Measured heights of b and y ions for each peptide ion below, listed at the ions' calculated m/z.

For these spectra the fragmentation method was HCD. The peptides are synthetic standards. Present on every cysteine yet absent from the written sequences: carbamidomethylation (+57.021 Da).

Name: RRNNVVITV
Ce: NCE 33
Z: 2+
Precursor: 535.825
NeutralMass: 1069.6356
x: [118.0863, 219.1339, 271.1513, 320.6855, 370.2197, 426.7617, 477.2856, 640.3638, 739.4322, 852.5162]
abundance: [0.09, 0.55, 0.14, 0.30, 1.00, 0.78, 0.42, 0.06, 0.18, 0.13]
assignment: ["y1", "y2", "b4^2", "b5^2", "b6^2", "b7^2", "b8^2", "b5", "b6", "b7"]

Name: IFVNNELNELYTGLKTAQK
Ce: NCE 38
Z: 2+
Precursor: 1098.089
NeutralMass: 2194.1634
x: [147.1128, 261.1598, 275.1714, 346.2085, 360.2282, 447.2562, 575.3511, 688.4352, 717.3566, 745.4567, 846.5043, 1009.5677, 1122.6517, 1251.6943, 1365.7373, 1478.8213]
abundance: [0.19, 1.00, 0.04, 0.16, 0.05, 0.47, 0.37, 0.05, 0.05, 0.32, 0.31, 0.27, 0.19, 0.06, 0.06, 0.06]
assignment: ["y1", "b2", "y2", "y3", "b3", "y4", "y5", "y6", "b6", "y7", "y8", "y9", "y10", "y11", "y12", "y13"]

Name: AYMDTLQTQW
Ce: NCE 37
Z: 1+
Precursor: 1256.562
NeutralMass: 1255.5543
x: [205.0972, 235.1077, 333.1557, 366.1482, 481.1751, 582.2228, 695.3069]
abundance: [0.15, 1.00, 0.08, 0.14, 0.22, 0.37, 0.07]
assignment: ["y1", "b2", "y2", "b3", "b4", "b5", "b6"]

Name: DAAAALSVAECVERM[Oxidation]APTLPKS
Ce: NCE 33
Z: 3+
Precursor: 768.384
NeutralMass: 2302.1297
x: [106.0499, 187.0713, 234.1448, 258.1085, 329.1456, 331.1976, 400.1827, 444.2816, 513.2667, 642.3821, 713.4192, 722.3484, 767.3736, 802.8922, 852.4264, 895.9424, 952.4844, 988.0030, 1023.5215]
abundance: [0.03, 0.79, 0.13, 1.00, 0.65, 0.92, 0.43, 0.08, 0.07, 0.15, 0.02, 0.03, 0.03, 0.16, 0.10, 0.22, 0.13, 0.12, 0.12]
assignment: ["y1", "b2", "y2", "b3", "b4", "y3", "b5", "y4", "b6", "y6", "y7", "b14^2", "y13^2", "y14^2", "y15^2", "y16^2", "y17^2", "y18^2", "y19^2"]